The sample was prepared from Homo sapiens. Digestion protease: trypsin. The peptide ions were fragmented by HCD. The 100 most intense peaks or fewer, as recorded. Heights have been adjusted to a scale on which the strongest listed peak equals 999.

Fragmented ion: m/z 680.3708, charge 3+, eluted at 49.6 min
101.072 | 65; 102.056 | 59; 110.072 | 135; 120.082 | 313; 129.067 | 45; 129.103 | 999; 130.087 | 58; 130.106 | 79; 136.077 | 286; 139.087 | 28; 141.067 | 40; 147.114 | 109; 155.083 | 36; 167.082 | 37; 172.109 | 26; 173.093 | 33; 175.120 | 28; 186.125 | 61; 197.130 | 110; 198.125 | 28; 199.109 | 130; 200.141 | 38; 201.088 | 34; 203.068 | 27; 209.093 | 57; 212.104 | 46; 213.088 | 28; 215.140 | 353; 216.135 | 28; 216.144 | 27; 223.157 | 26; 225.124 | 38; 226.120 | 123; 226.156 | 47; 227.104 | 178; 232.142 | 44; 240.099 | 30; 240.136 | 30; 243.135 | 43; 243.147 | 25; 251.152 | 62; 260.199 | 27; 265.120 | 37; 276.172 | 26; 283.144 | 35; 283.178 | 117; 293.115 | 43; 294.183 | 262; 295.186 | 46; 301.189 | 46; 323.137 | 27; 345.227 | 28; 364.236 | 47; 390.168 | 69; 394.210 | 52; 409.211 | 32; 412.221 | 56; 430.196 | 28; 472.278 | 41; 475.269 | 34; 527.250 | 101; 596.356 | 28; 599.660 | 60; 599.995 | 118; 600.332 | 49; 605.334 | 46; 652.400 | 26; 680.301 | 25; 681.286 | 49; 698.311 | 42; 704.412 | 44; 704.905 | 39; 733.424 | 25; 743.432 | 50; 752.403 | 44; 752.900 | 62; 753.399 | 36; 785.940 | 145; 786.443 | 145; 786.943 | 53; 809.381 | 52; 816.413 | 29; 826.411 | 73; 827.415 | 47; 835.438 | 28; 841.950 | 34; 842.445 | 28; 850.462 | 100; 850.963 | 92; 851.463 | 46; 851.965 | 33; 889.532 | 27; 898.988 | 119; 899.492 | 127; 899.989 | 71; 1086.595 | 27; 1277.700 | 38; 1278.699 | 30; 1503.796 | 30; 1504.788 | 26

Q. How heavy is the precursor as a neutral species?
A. 2038.091 Da, where the mass equals 3 times (m/z − 1.00728).

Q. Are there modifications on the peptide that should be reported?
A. None.

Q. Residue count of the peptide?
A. 16 residues.

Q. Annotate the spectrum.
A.
147.11 y1
294.18 y2
409.21 y3
605.33 y5
733.42 y6
889.53 y7
704.41 y11²⁺
785.94 y12²⁺
850.46 y13²⁺
898.99 y14²⁺
599.66 y14³⁺
243.14 b2
129.10 y1-H2O
130.09 y1-NH3
276.17 y2-H2O
841.95 y13-NH3²⁺
225.12 b2-H2O
102.06 a1
215.14 a2
390.17 internal PEY
120.08 immonium F
136.08 immonium Y
130.11 y1-H2O M+1
216.14 a2 M+1
295.19 y2 M+1
600.00 y14³⁺ M+1
600.33 y14³⁺ M+2
786.44 y12²⁺ M+1
786.94 y12²⁺ M+2
842.45 y13-NH3²⁺ M+1
850.96 y13²⁺ M+1
851.46 y13²⁺ M+2
851.97 y13²⁺ M+3
899.49 y14²⁺ M+1
899.99 y14²⁺ M+2

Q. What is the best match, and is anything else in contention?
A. ELPEYYELIRKPVDFK, 0.99